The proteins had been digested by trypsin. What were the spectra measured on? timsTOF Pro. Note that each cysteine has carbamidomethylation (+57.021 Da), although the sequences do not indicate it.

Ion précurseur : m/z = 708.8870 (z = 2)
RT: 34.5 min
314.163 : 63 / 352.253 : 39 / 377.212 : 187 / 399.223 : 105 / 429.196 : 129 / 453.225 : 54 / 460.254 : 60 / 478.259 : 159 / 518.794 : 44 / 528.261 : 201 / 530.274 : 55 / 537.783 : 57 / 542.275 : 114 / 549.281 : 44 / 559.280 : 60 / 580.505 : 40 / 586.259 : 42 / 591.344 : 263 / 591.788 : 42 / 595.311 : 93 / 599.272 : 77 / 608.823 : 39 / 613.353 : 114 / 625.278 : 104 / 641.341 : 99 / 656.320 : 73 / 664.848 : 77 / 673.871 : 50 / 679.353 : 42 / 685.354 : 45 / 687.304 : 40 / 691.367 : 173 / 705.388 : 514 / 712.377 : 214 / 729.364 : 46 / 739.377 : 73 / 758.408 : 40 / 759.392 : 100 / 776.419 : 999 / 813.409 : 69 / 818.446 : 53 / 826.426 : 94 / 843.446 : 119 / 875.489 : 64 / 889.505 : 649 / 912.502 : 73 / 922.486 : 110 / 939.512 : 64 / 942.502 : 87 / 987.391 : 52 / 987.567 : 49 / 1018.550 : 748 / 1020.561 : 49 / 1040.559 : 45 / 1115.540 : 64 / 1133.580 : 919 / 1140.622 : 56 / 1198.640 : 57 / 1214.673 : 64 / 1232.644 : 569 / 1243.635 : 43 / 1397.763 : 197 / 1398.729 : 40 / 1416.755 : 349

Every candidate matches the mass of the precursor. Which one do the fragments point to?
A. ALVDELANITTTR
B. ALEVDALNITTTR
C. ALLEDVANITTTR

The answer is ALVDELANITTTR, option A.

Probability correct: 99%
Annotation: 776.419: y7, 1133.580: y10, 1018.550: y9, 889.505: y8, 1232.644: y11, 705.388: y6, 1416.755: precursor, 591.344: y5, 712.377: b7, 528.261: b5, 377.212: y3, 478.259: y4, 429.196: int. DELA, 613.353: a6, 922.486: b9-NH3, 399.223: b4, 759.392: y7-NH3, 641.341: b6, 826.426: b8, 664.848: y12-NH3(2+), 939.512: b9, 460.254: y4-H2O, 1040.559: b10, 758.408: y7-H2O